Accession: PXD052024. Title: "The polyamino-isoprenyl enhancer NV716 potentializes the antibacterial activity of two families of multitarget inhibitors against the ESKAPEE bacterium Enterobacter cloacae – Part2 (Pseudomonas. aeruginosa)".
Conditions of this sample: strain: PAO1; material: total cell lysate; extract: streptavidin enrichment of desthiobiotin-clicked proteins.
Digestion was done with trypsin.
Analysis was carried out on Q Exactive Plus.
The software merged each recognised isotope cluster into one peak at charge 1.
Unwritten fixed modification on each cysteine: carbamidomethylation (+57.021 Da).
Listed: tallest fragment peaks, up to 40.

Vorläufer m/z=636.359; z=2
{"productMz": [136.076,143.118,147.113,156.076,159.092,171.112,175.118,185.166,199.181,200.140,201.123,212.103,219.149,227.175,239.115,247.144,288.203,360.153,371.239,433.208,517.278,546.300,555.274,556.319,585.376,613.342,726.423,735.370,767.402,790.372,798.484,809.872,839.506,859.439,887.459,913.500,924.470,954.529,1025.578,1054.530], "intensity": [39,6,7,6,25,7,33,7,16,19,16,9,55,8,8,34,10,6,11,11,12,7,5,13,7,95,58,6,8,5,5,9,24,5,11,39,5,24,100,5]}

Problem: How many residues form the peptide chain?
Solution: Its length is 12 residues.

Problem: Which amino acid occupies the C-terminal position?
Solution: R = arginine.

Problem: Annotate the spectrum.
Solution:
| m/z | ion |
|---|---|
| 175.118 | y1 +R |
| 371.239 | y3 +PV |
| 556.319 | y5 +GQ |
| 613.342 | y6 +G |
| 726.423 | y7 +L |
| 839.506 | y8 +L |
| 954.529 | y9 +D |
| 1025.578 | y10 +A |
| 247.144 | b2 +FV |
| 433.208 | b4 +AD |
| 219.149 | a2 |
| 143.118 | int. VA-CO |
| 171.112 | int. VA |
| 199.181 | int. LL-CO |
| 227.175 | int. LL |

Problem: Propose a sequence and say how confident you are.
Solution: {"FVADLLGGQPVR": "firm, 99%"}

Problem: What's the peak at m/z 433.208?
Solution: m/z 433.208 is labelled b4, which refers to the first 4 residues (FVAD), charge 1+.

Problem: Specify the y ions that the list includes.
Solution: y1, y3, y5, y6, y7, y8, y9 and y10.

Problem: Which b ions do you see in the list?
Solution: b2 and b4.